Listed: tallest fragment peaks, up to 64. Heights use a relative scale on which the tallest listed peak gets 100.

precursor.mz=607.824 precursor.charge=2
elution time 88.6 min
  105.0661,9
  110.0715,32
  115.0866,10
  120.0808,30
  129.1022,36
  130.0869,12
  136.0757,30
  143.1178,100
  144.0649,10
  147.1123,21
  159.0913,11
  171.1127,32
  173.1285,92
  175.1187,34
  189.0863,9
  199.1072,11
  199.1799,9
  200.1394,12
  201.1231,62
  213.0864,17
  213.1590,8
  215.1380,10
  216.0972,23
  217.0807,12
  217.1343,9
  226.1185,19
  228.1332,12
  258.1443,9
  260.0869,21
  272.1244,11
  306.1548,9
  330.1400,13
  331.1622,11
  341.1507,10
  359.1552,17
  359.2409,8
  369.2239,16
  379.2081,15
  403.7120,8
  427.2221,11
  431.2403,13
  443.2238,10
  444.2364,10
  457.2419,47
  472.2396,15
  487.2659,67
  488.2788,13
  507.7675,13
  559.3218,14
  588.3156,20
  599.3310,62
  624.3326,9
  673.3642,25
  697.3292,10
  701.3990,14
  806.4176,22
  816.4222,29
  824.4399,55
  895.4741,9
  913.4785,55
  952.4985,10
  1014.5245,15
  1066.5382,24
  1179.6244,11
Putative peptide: SITPDITPGWK
Estimated confidence: 99%
Chemical formula: C56H87N13O17
Share of listed intensity explained: 36%
Protein: MICOS complex subunit Mic60 (Immt, Q8CAQ8)
Protein positions: 374-384
Precursor neutral mass: 1213.633 Da
Specificity: one end was not made by the enzyme
What each peak is: {"129.10": "y(1)-H2O", "130.09": "y(1)-NH3", "147.11": "y(1)", "159.09": "immonium W", "173.13": "a(2)", "201.12": "b(2)", "457.24": "y(8)++", "487.27": "y(4)", "507.77": "y(9)++", "588.32": "y(5)", "701.40": "y(6)", "816.42": "y(7)", "895.47": "y(8)-H2O", "913.48": "y(8)", "1014.52": "y(9)"}

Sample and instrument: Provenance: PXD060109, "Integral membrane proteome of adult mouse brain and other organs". Organism: Mus musculus. Conditions of this sample: genotype: wild type; material: heart; extract: integral membrane fraction (carbonate-extracted); time: adult. The proteins underwent trypsin digestion.